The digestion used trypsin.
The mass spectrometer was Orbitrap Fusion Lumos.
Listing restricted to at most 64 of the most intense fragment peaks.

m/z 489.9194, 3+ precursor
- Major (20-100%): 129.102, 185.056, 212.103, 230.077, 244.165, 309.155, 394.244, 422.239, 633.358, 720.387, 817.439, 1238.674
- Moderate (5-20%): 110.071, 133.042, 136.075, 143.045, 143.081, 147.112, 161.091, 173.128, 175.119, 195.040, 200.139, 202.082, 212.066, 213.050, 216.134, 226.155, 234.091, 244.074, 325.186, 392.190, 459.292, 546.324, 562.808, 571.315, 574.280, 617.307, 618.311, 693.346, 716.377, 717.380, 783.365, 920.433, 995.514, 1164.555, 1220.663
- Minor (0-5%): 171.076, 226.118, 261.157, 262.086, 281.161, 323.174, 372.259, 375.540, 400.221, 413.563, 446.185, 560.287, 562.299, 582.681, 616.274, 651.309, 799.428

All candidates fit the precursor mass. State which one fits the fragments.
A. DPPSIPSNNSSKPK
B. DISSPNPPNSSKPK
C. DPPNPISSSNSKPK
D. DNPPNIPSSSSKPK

Candidate D.

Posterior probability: 0.99
Annotated peaks:
817.439: y8
1238.674: y12
422.239: internal-PPNI
244.165: y2
309.155: internal-NPP
230.077: b2
212.103: internal-NP
129.102: y1-H2O
720.387: y7
633.358: y6
574.280: internal-PSSSSK
325.186: internal-PNI
213.050: b2-NH3
202.082: a2
546.324: y5
571.315: y11++
1220.663: y12-H2O
147.112: y1
226.155: y2-H2O
212.066: b2-H2O
459.292: y4
216.134: internal-SK
400.221: y8-H2O++
413.563: y12+++
799.428: y8-H2O
446.185: internal-PSSSS
651.309: b6
372.259: y3